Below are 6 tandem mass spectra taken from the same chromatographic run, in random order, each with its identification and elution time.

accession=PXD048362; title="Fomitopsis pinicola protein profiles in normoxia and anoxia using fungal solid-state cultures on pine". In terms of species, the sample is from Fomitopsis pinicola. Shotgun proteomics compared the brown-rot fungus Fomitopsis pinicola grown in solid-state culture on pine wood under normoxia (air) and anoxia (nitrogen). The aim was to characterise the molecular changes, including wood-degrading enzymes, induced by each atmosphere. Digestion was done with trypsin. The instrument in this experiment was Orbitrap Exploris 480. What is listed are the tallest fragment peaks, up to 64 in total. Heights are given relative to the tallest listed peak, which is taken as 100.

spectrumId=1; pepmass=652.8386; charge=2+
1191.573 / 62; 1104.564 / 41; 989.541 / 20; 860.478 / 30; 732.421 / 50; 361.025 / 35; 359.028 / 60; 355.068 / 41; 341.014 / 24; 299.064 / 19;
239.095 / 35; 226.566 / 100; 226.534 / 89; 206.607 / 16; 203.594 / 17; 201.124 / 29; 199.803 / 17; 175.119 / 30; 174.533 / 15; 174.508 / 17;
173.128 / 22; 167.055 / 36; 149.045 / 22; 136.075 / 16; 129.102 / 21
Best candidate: ISDEQTLETIR - very strong
Peak labels: a2 at 173.128 | y1 at 175.119 | b2 at 201.124 | y6 at 732.421 | y7 at 860.478 | y8 at 989.541 | y9 at 1104.564 | y10 at 1191.573
Elution time: 41.5 minutes

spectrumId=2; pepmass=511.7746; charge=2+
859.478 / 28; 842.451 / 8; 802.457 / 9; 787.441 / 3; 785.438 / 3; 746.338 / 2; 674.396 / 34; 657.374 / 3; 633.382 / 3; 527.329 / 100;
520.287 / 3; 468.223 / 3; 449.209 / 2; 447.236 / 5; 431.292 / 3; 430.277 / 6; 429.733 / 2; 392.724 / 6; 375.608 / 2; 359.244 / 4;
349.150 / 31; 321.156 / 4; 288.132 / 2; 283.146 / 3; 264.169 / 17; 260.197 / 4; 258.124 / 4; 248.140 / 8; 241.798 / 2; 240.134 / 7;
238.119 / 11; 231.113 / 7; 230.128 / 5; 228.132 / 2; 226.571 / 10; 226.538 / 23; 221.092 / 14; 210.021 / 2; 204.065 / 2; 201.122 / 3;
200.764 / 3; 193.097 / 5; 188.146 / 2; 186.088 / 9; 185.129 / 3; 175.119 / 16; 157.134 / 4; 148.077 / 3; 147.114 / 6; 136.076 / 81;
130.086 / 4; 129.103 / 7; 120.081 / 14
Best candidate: YGQFPAALR - very strong
Peak labels: imm(F) at 120.081 | imm(Y) at 136.076 | int(AL-CO) at 157.134 | y1 at 175.119 | int(AL) at 185.129 | int(GQ) at 186.088 | a2 at 193.097 | b2 at 221.092 | int(PAA) at 240.134 | y5²⁺ at 264.169 | a3 at 321.156 | b3 at 349.150 | y3 at 359.244 | y4 at 430.277 | y5 at 527.329 | y6-NH3 at 657.374 | y6 at 674.396 | y7 at 802.457 | y8-NH3 at 842.451 | y8 at 859.478
Elution time: 47.3 minutes

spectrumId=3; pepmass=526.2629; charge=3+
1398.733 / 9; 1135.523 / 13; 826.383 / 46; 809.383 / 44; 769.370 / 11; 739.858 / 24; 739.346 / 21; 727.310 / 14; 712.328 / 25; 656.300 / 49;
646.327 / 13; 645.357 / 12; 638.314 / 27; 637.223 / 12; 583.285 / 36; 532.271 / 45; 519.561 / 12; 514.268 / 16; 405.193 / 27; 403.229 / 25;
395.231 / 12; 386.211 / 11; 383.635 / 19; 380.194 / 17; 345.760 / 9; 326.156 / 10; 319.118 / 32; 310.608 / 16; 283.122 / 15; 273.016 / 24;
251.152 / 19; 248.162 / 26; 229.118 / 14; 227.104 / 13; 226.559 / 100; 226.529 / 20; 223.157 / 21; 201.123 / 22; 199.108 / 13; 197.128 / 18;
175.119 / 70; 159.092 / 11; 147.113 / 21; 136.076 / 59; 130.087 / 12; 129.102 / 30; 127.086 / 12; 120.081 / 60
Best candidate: VWRPGDDIDGAFTK - very strong
Peak labels: imm(F) at 120.081 | y1-H2O at 129.102 | y1-NH3 at 130.087 | y1 at 147.113 | imm(W) at 159.092 | y2 at 248.162 | y3 at 395.231 | y6 at 638.314 | y12²⁺ at 646.327 | b12-H2O²⁺ at 656.300 | y13²⁺ at 739.346 | b7 at 826.383 | y11 at 1135.523
Probably co-isolated: HIEFELPEGTSYR [z=3] - y1 at 175.119 | b2 at 251.152 | b3 at 380.194 | y5 at 583.285 | y6 at 712.328 | y7 at 809.383
Elution time: 56.5 minutes

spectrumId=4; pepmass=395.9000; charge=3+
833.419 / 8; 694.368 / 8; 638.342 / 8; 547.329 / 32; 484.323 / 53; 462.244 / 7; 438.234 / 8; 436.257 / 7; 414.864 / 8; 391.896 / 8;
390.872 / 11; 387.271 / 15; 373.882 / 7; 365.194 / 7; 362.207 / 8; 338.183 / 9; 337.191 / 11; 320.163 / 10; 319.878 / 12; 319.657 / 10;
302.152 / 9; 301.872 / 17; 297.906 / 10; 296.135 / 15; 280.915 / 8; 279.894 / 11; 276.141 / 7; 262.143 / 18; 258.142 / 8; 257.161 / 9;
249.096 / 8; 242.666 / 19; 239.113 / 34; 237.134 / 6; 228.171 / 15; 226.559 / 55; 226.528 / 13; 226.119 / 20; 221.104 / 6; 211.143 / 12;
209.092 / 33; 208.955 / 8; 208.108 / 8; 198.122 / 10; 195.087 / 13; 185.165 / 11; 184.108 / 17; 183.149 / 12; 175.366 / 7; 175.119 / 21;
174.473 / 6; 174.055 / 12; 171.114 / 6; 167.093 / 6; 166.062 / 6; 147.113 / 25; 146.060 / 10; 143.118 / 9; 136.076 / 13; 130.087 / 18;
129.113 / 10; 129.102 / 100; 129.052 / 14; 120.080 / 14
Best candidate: THVLNHPLVR - very strong
Peak labels: imm(R) at 129.113 | y1 at 175.119 | b2-H2O at 221.104 | b2 at 239.113 | y4²⁺ at 242.666 | y2-NH3 at 257.161 | b3 at 338.183 | y3 at 387.271 | y4 at 484.323
Elution time: 17.0 minutes

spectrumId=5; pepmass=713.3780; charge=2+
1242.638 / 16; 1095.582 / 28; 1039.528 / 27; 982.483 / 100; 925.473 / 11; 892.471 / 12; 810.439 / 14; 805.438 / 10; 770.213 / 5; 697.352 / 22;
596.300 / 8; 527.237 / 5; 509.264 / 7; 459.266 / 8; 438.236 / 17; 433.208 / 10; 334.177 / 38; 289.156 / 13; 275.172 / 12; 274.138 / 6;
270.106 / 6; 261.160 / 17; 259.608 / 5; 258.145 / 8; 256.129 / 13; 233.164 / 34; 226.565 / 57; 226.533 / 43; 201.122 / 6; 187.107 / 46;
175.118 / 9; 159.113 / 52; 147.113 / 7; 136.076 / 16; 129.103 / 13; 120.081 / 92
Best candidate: SSVIFSAFQGQVR - very strong
Peak labels: imm(F) at 120.081 | y1 at 175.118 | b3-H2O at 256.129 | b3 at 274.138 | y4 at 459.266 | y7 at 805.438 | y8 at 892.471 | y9 at 1039.528
Elution time: 69.3 minutes

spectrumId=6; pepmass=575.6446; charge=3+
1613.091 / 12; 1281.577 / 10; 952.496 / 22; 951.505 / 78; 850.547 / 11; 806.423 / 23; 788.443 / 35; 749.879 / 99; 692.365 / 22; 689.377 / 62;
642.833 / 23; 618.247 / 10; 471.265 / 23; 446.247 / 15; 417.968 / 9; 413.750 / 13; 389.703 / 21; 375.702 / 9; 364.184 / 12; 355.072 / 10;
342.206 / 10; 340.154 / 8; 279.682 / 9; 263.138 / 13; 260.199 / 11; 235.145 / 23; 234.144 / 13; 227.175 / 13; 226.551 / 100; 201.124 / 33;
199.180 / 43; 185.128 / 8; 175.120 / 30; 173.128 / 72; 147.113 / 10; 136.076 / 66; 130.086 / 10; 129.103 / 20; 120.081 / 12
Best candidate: LLDVVEDDRVPVAER - very strong
Peak labels: y1 at 175.120 | a2 at 199.180 | b2 at 227.175 | b3 at 342.206 | y7²⁺ at 413.750 | y8²⁺ at 471.265 | y11²⁺ at 642.833 | y12²⁺ at 692.365 | y13²⁺ at 749.879 | y14²⁺ at 806.423
Elution time: 54.5 minutes